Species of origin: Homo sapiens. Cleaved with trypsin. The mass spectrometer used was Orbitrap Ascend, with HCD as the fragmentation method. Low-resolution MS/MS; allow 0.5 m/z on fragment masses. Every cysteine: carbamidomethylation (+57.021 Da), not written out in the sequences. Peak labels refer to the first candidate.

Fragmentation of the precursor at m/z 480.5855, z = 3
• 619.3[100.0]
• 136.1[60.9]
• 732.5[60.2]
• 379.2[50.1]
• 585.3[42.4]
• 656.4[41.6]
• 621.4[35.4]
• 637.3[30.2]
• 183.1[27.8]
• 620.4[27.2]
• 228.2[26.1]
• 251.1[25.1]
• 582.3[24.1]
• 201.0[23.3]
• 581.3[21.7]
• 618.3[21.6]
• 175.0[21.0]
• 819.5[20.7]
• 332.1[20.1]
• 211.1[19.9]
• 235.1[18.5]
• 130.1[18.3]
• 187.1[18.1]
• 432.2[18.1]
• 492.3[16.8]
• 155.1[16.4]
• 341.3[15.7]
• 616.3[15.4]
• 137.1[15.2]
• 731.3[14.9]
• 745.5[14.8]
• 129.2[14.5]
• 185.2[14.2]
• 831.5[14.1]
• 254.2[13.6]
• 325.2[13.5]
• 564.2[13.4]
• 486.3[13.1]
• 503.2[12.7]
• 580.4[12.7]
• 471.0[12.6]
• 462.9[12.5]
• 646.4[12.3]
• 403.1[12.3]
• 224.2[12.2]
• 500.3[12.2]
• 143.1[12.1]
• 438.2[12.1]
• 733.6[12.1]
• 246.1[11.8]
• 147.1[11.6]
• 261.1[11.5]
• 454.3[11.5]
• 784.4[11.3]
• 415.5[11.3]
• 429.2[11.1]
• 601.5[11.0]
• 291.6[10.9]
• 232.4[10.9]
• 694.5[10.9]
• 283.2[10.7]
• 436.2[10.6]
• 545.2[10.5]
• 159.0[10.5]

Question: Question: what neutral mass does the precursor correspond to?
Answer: A neutral mass of 1438.735 Da follows from (m/z − 1.00728) × 3.

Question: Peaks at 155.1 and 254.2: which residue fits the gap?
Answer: For a gap of 99.1, the match is valine (V), with residue mass 99.1.

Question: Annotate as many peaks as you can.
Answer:
  155.1 y1
  254.2 y2
  325.2 y3
  454.3 y4
  585.3 y5
  656.4 y6
  819.5 y7
  251.1 b2
  379.2 b3
  492.3 b4
  621.4 b5
  784.4 b6
  136.1 immonium Y

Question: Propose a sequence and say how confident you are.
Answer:
1. IHQIEYAMEAVK(+8.01) [99%]

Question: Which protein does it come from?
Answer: Proteasome subunit alpha type-1 (PSMA1, P25786), residues 19 to 30.

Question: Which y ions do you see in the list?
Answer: y1, y2, y3, y4, y5, y6 and y7.

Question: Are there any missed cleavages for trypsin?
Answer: Count: 0.